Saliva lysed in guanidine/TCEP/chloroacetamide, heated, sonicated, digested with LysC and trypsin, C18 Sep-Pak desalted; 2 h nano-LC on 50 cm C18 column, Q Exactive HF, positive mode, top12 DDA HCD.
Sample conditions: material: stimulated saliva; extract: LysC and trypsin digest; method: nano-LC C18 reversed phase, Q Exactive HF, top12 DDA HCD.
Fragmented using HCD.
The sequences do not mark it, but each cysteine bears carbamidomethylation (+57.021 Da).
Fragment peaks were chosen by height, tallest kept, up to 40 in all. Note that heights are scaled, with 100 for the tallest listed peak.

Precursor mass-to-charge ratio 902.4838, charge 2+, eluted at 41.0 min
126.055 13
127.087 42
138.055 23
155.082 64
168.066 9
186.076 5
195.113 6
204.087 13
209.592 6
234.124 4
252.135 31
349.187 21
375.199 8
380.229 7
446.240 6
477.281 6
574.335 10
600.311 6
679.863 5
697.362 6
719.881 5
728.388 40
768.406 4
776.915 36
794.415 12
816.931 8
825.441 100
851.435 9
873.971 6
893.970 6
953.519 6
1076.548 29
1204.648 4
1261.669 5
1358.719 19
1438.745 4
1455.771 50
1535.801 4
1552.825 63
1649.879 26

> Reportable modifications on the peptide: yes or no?
Modifications to report: none.

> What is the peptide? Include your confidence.
GPPPPPGKPQGPPPQGGNK
ID confidence: secure

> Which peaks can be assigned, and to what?
y4+ = 375.199 | y7+ = 697.362 | y8+ = 794.415 | y9+ = 851.435 | y11+ = 1076.548 | y13+ = 1261.669 | y14+ = 1358.719 | y14++ = 679.863 | y15+ = 1455.771 | y15++ = 728.388 | y16+ = 1552.825 | y16++ = 776.915 | y17+ = 1649.879 | y17++ = 825.441 | y18++ = 873.971 | b2+ = 155.082 | b3+ = 252.135 | b4+ = 349.187 | b5+ = 446.240 | b7+ = 600.311 | b10+ = 953.519 | b13+ = 1204.648 | y15-NH3+ = 1438.745 | y15-NH3++ = 719.881 | y16-NH3+ = 1535.801 | y16-NH3++ = 768.406 | y17-NH3++ = 816.931 | b3-H2O+ = 234.124 | a2+ = 127.087 | p-NH3++ = 893.970 | int PP = 195.113 | int PPGK = 380.229 | int PPPGK = 477.281 | int PPPPGK = 574.335

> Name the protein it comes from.
Basic salivary proline-rich protein 2 (PRB2, P02812), residues 70 to 88 (not unique: other genes encoding it, 1).

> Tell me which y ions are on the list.
y4, y7, y8, y9, y11, y13, y14, y15, y16, y17 and y18.

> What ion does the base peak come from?
m/z 825.441 is assigned as y17++, that is, the last 17 residues (PPPPGKPQGPPPQGGNK), charge 2+.

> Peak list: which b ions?
b2, b3, b4, b5, b7, b10 and b13.